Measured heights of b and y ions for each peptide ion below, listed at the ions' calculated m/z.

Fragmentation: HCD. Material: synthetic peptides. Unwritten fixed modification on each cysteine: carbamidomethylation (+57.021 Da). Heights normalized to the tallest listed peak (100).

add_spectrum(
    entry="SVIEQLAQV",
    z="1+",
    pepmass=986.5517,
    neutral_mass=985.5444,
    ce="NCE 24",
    ions=[(187.11,2,"b2"),(246.14,5,"y2"),(300.19,9,"b3"),(317.18,2,"y3"),(429.23,9,"b4"),(430.27,8,"y4"),(557.29,40,"b5"),(558.32,17,"y5"),(670.38,93,"b6"),(687.37,11,"y6"),(741.41,100,"b7"),(800.45,7,"y7"),(869.47,72,"b8")]
)

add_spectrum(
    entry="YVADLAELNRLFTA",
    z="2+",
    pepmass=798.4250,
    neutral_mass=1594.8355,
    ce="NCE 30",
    ions=[(191.10,38,"y2"),(263.14,100,"b2"),(334.18,17,"b3"),(449.20,40,"b4"),(562.29,16,"b5"),(573.30,29,"b10^2"),(607.36,13,"y5"),(633.32,9,"b6"),(721.40,33,"y6"),(834.48,42,"y7"),(963.53,73,"y8"),(1034.56,95,"y9"),(1145.59,16,"b10"),(1147.65,36,"y10"),(1258.68,18,"b11"),(1262.67,33,"y11"),(1333.71,79,"y12"),(1405.75,15,"b12")]
)

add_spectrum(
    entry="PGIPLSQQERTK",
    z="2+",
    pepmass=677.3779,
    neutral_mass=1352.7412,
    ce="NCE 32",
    ions=[(147.11,2,"y1"),(155.08,57,"b2"),(268.17,25,"b3"),(365.22,5,"b4"),(404.26,4,"y3"),(438.73,4,"y7^2"),(478.30,1,"b5"),(495.27,3,"y8^2"),(533.30,3,"y4"),(543.80,86,"y9^2"),(553.80,1,"b10^2"),(600.34,6,"y10^2"),(628.85,3,"y11^2"),(661.36,5,"y5"),(789.42,6,"y6"),(876.45,25,"y7"),(989.54,10,"y8"),(1086.59,100,"y9"),(1199.67,2,"y10"),(1256.70,4,"y11")]
)

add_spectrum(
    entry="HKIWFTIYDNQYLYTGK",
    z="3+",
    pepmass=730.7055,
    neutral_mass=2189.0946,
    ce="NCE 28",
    ions=[(147.11,15,"y1"),(204.13,40,"y2"),(266.16,18,"b2"),(305.18,62,"y3"),(356.70,10,"b5^2"),(379.25,16,"b3"),(407.22,28,"b6^2"),(463.77,35,"b7^2"),(468.25,76,"y4"),(545.30,6,"b8^2"),(565.32,10,"b4"),(581.33,59,"y5"),(602.81,36,"b9^2"),(632.80,27,"y10^2"),(659.83,7,"b10^2"),(712.39,30,"b5"),(723.86,27,"b11^2"),(744.39,94,"y6"),(805.39,13,"b12^2"),(813.44,53,"b6"),(861.94,18,"b13^2"),(872.45,29,"y7"),(926.52,50,"b7"),(943.47,4,"b14^2"),(986.49,43,"y8"),(1089.59,6,"b8"),(1101.52,100,"y9"),(1204.61,12,"b9"),(1264.58,99,"y10"),(1377.67,7,"y11")]
)

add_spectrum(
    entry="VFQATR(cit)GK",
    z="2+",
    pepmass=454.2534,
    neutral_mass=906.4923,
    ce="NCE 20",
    ions=[(204.13,6,"y2"),(247.14,58,"b2"),(331.19,25,"y6^2"),(361.22,4,"y3"),(375.20,19,"b3"),(404.72,32,"y7^2"),(446.24,13,"b4"),(462.27,14,"y4"),(533.30,48,"y5"),(661.36,100,"y6"),(808.43,15,"y7")]
)

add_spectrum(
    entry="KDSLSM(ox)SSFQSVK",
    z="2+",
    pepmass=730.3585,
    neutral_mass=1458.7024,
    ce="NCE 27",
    ions=[(147.11,91,"y1"),(244.13,62,"b2"),(246.18,45,"y2"),(331.16,19,"b3"),(333.21,66,"y3"),(444.25,49,"b4"),(461.27,34,"y4"),(531.28,30,"b5"),(607.77,28,"b11^2"),(678.31,25,"b6"),(695.37,30,"y6"),(765.34,15,"b7"),(782.40,45,"y7"),(929.44,32,"y8"),(999.45,38,"b9"),(1016.47,92,"y9"),(1127.50,36,"b10"),(1129.56,25,"y10"),(1214.54,28,"b11"),(1216.59,74,"y11"),(1313.60,53,"b12"),(1331.61,100,"y12")]
)

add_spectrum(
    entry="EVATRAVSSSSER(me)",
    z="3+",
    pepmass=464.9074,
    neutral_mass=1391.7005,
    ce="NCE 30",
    ions=[(189.13,8,"y1"),(229.12,3,"b2"),(246.62,1,"y4^2"),(318.18,3,"y2"),(383.19,2,"y7^2"),(405.21,13,"y3"),(492.24,22,"y4"),(496.76,6,"y9^2"),(538.27,2,"b11^2"),(547.28,19,"y10^2"),(579.27,21,"y5"),(582.80,100,"y11^2"),(628.34,1,"b6"),(632.34,6,"y12^2"),(666.31,40,"y6"),(765.37,3,"y7"),(836.41,2,"y8")]
)

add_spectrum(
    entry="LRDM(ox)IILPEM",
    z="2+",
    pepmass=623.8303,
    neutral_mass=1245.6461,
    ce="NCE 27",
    ions=[(150.06,7,"y1"),(279.10,4,"y2"),(376.15,75,"y3"),(379.72,5,"b6^2"),(436.26,4,"b7^2"),(484.78,3,"b8^2"),(489.24,10,"y4"),(645.34,5,"b5"),(758.42,22,"b6"),(871.51,100,"b7"),(1097.60,11,"b9")]
)

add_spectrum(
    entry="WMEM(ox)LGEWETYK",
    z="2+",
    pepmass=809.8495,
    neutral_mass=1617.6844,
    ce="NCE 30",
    ions=[(147.11,26,"y1"),(310.18,31,"y2"),(318.13,30,"b2"),(411.22,53,"y3"),(447.17,34,"b3"),(540.27,30,"y4"),(594.21,6,"b4"),(707.29,4,"b5"),(726.35,47,"y5"),(855.39,21,"y6"),(912.41,100,"y7"),(1025.49,57,"y8"),(1172.53,27,"y9"),(1301.57,42,"y10"),(1432.61,6,"y11")]
)